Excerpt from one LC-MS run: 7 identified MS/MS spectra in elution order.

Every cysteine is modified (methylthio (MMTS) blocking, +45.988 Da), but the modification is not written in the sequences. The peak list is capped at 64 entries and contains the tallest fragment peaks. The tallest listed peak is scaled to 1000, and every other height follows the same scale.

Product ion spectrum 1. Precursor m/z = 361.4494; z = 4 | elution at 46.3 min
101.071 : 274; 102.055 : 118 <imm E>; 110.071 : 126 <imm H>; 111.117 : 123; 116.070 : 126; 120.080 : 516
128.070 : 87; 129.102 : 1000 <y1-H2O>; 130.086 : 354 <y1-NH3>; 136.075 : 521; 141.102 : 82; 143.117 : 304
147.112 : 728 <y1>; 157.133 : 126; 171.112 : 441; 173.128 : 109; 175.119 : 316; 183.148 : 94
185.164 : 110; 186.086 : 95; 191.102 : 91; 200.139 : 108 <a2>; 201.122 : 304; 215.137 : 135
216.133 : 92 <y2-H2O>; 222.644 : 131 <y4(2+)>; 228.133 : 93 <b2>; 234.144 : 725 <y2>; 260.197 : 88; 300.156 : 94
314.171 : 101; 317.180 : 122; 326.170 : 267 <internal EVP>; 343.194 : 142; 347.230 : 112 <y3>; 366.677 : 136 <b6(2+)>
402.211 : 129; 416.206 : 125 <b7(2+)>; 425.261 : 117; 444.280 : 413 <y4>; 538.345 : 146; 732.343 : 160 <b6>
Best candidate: NLHTHEVPAPISK
Confidence: near certain
Alternative assignments: -

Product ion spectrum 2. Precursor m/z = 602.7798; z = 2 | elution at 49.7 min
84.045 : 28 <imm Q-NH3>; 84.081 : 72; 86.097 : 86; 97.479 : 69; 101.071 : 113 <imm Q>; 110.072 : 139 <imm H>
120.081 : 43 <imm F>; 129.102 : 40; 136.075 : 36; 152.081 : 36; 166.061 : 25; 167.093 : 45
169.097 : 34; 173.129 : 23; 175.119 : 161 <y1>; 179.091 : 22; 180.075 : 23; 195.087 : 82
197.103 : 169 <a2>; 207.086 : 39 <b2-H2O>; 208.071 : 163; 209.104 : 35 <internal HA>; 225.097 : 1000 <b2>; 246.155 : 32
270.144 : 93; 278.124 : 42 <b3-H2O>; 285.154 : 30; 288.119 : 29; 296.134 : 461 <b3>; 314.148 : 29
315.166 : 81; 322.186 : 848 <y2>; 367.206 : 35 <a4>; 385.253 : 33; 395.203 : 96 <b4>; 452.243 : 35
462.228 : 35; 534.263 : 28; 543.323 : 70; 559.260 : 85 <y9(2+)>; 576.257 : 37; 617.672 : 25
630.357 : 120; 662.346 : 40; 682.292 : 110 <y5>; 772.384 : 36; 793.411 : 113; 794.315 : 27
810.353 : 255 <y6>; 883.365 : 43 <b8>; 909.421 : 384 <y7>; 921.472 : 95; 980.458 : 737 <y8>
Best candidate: SHAVQNMDFR
Confidence: near certain
Alternative assignments: -

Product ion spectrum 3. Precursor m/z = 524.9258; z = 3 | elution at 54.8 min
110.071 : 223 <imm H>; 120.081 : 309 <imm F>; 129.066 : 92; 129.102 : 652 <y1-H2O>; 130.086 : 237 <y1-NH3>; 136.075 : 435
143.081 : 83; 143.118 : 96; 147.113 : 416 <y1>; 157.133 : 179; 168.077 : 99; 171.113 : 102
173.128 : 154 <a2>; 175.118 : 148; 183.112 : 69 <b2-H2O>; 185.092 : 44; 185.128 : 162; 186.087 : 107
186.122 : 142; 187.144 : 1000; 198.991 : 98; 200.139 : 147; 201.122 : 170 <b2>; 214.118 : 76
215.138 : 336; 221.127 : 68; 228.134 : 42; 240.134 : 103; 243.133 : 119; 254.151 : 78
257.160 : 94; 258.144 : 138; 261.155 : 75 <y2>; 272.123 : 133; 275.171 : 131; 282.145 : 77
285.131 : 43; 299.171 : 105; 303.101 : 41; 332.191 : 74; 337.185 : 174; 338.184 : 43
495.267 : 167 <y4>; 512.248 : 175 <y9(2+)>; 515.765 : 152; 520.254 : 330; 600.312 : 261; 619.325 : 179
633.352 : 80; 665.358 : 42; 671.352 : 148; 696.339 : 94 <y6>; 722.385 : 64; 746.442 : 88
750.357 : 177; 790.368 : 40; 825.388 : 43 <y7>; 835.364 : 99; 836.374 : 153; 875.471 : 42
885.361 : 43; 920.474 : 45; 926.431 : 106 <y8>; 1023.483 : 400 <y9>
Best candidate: ISTTFPTESNPHNK
Confidence: near certain
Alternative assignments: -

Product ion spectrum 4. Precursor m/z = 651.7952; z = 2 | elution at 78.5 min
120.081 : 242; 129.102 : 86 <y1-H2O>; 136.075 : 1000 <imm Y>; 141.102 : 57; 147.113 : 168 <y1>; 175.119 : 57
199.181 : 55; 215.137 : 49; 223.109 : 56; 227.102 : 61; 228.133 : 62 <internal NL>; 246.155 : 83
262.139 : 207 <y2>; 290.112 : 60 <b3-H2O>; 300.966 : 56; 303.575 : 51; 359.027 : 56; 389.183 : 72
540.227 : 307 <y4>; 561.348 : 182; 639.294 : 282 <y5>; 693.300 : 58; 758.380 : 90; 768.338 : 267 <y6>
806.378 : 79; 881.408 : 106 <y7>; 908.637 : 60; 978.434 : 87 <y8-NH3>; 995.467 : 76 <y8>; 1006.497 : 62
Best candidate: GSYNLEVYDDK
Confidence: near certain
Alternative assignments: -

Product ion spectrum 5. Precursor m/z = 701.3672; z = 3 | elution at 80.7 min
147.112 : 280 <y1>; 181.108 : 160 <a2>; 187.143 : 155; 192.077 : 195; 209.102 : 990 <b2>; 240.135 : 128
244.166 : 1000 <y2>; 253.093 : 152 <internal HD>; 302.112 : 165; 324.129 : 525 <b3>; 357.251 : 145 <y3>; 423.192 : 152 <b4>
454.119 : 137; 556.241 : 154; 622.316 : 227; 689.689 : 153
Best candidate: AHDVGSLDKDHIEVTQLPK
Confidence: very likely
Alternative assignments: -

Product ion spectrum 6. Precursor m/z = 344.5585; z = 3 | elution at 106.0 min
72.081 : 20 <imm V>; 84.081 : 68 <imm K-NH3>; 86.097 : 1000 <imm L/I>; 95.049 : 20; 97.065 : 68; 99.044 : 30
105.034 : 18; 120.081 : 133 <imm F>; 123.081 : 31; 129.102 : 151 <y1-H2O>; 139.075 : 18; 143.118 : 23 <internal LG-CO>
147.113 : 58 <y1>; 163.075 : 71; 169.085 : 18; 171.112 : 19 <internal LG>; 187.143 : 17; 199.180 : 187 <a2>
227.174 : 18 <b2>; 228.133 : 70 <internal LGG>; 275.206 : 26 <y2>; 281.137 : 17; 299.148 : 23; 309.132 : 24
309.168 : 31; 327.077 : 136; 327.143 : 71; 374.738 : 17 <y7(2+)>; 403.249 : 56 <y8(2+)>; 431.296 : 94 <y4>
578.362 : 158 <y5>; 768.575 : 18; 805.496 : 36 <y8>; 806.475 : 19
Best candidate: LLGGLFGVKK
Confidence: near certain
Alternative assignments: -

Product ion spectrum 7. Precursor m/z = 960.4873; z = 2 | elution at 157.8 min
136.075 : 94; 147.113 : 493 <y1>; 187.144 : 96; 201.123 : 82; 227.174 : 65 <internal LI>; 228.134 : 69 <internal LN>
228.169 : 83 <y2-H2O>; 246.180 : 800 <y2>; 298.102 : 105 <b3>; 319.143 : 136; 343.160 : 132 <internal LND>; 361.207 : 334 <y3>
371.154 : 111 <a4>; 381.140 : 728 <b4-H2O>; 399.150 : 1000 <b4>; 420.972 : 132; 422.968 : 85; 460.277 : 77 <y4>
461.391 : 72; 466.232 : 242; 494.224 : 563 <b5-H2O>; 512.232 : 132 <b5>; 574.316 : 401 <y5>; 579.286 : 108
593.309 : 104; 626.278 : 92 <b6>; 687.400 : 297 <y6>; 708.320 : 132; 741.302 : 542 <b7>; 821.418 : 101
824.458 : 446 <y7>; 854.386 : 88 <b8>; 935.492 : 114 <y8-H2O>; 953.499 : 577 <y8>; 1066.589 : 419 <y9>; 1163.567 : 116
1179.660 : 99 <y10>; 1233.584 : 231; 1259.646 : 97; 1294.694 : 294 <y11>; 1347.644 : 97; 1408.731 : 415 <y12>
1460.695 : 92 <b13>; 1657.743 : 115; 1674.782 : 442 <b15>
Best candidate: [Gln->pyro-Glu]-QDATLNDLIEHINVDVK
Confidence: near certain
Alternative assignments: -

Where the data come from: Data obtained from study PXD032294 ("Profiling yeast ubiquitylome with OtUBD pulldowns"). Organism: Saccharomyces cerevisiae. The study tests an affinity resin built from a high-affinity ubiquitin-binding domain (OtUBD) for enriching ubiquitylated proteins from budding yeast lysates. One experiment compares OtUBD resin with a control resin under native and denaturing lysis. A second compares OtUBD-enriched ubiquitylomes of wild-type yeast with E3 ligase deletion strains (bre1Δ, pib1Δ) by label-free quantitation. Experimental condition: material: whole cell lysate, affinity pulldown eluate; medium: YPD; time: mid-exponential phase. Digestion: trypsin. MS instrument: Q Exactive.